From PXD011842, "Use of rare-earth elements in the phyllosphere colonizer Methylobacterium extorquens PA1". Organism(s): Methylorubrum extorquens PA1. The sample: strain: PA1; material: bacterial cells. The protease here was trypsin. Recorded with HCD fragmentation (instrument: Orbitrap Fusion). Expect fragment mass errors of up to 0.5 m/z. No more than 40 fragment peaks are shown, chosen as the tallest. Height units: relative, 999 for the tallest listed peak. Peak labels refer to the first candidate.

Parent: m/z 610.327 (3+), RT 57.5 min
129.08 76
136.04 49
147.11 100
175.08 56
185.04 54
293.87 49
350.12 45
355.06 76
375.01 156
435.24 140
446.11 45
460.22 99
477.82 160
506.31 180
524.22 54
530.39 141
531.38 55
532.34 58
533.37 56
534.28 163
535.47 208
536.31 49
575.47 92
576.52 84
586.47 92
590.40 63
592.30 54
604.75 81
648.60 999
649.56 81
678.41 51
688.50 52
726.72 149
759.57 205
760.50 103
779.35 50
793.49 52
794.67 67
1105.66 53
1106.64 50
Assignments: 175.08 = y1 +R, 586.47 = y6, 293.87 = y6++, 477.82 = y9++ +RIV, 535.47 = y10++ +D, 648.60 = y12++ +PE, 726.72 = y14++ +GV, 530.39 = y15+++ +H, 435.24 = b4, 534.28 = b5 +V, 350.12 = a3, 506.31 = a5, 604.75 = prec-H2O+++
Peptide candidates:
#1 (pyro)-QEHGVPEDRIVGLAVAR (confidence 0.99)
Modified residues: cyclisation to pyroglutamate on the N-terminus; Molecular formula: C79H129N25O25; Calculated mass: 1827.9591 Da; Cleavages seen: 8 of 16; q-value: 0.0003; Neutral mass: 1827.959 Da; Residues whose order the peaks leave open: Q1-E2, P6-E7, R9-V11, G12-A16